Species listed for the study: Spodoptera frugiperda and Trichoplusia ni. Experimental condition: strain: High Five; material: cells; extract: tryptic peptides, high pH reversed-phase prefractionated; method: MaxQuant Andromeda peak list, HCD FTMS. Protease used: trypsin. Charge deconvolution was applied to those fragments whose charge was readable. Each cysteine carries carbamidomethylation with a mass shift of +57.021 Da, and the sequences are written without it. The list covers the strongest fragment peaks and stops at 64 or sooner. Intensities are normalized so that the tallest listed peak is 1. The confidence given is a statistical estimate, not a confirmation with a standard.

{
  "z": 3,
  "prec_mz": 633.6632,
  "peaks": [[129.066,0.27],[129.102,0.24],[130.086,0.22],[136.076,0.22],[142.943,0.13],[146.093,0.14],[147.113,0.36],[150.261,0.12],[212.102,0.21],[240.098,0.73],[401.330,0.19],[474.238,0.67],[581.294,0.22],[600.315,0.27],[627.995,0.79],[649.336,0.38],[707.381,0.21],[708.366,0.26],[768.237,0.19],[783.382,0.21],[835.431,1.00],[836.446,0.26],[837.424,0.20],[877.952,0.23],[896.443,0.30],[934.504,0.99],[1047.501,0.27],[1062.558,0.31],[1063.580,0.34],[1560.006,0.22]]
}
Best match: QQQTTLHQVSVSNMAVK [probable, 90%]
PTMs: none | Chemical formula: C79H135N25O27S | Intensity explained: 63% | Backbone bonds with an ion: 7 of 16 | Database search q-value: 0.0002 | Neutral mass: 1897.968 Da
Explained peaks: 147.11 = y1, 649.34 = y6, 835.43 = y8, 934.50 = y9, 1062.56 = y10, 600.32 = y11^2, 707.38 = y13^2, 837.42 = b7, 129.10 = y1-H2O, 130.09 = y1-NH3, 240.10 = b2-NH3, 474.24 = b8-H2O^2, 628.00 = precursor-NH3^3